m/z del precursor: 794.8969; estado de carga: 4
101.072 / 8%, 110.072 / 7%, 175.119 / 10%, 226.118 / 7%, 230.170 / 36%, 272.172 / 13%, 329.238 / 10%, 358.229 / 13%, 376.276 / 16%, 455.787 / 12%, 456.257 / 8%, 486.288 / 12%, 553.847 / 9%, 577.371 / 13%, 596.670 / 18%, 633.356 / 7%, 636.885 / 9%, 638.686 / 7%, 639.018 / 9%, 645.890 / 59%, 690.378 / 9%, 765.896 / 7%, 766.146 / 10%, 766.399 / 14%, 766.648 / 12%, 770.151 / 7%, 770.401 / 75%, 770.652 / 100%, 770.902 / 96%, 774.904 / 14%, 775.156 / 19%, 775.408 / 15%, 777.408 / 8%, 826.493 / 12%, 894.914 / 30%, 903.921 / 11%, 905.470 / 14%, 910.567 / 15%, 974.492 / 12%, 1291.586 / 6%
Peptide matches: {"[TMT6plex]-QQFGSQMEGS[Phospho]PERDPSPVPK[TMT6plex]PSPR": 0.90, "[TMT6plex]-QQFGSQMEGSPERDPS[Phospho]PVPK[TMT6plex]PSPR": 0.05}
PTMs: a TMT 6/10/11-plex tag on the N-terminus, phosphorylation on S10 and a TMT 6/10/11-plex tag on K20
Theoretical neutral mass: 3175.5527 Da
Explained intensity: 74%
Protein match: EF-hand calcium binding domain 7 (Efcab7, A0A8I5Y0R4)
Protein's organism: Rattus norvegicus
Order not fixed by the main ion series: M7-S10, P11-D14, P15-S16, P17-V18, P19-K20, P21-S22
Assignments, taking the likeliest candidate:
101.072 / 8% immonium Q, 110.072 / 7% ?, 175.119 / 10% y1+, 226.118 / 7% ?, 230.170 / 36% cleaved tag, 272.172 / 13% y2+, 329.238 / 10% ?, 358.229 / 13% b1+, 376.276 / 16% ?, 455.787 / 12% y6++, 456.257 / 8% y4+, 486.288 / 12% b2+, 553.847 / 9% y8++, 577.371 / 13% ?, 596.670 / 18% y14+++, 633.356 / 7% b3+, 636.885 / 9% y10-H2O++, 638.686 / 7% ?, 639.018 / 9% ?, 645.890 / 59% y10++, 690.378 / 9% b4+, 765.896 / 7% ?, 766.146 / 10% ?, 766.399 / 14% ?, 766.648 / 12% ?, 770.151 / 7% ?, 770.401 / 75% precursor-H3PO4++++, 770.652 / 100% precursor-H3PO4++++ iso1, 770.902 / 96% precursor-H3PO4++++ iso2, 774.904 / 14% ?, 775.156 / 19% ?, 775.408 / 15% ?, 777.408 / 8% b5+, 826.493 / 12% ?, 894.914 / 30% b14-H3PO4++, 903.921 / 11% ?, 905.470 / 14% b6+, 910.567 / 15% y6+, 974.492 / 12% ?, 1291.586 / 6% b10-H3PO4+

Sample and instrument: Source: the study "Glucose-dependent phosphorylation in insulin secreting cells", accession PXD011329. Sample: Rattus norvegicus. Experimental condition: strain: INS-1E; material: cell lysate; medium: Krebs-Ringer bicarbonate HEPES buffer; extract: TiO2 phosphopeptide-enriched; multiplexed conditions: high glucose 16.7 mM and low glucose 2.5 mM at 5, 30 and 60 min. Digestion: trypsin. Source instrument: LTQ Orbitrap Elite.